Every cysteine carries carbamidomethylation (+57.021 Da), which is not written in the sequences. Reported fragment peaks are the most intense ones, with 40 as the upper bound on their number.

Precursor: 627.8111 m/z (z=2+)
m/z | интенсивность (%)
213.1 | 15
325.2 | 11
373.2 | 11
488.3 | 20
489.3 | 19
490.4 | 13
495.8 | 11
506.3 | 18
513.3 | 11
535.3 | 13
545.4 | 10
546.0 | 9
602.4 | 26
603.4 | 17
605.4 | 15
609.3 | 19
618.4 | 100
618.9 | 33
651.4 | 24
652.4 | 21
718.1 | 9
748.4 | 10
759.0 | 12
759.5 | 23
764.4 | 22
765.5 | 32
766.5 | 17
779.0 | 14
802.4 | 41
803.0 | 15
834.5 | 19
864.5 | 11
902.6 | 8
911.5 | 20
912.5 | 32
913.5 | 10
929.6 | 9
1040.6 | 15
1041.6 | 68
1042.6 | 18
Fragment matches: b4-H2O = 373.2, precursor-H2O 2+ = 618.9, b7-H2O or y7-NH3 = 748.4, y7 = 765.5, y8 = 864.5
Likeliest peptide: AYGVVEFDAAGR
Match confidence: highly likely
Modifications: none; Molecular formula: C56H83N15O18; Calculated monoisotopic mass: 1253.6041 Da; Error: +2.9 ppm; Bond coverage: 2 of 11; Measured neutral mass: 1253.608 Da; Residues the ladder does not order: A1-V4, E6-R12

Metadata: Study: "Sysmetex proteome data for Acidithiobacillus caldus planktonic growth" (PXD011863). The sample is from Acidithiobacillus caldus. Recorded for this sample: material: planktonic cells. Digest: trypsin. Instrument of acquisition: LTQ Orbitrap Elite. Fragments were measured at unit resolution, so match them within 0.5 m/z.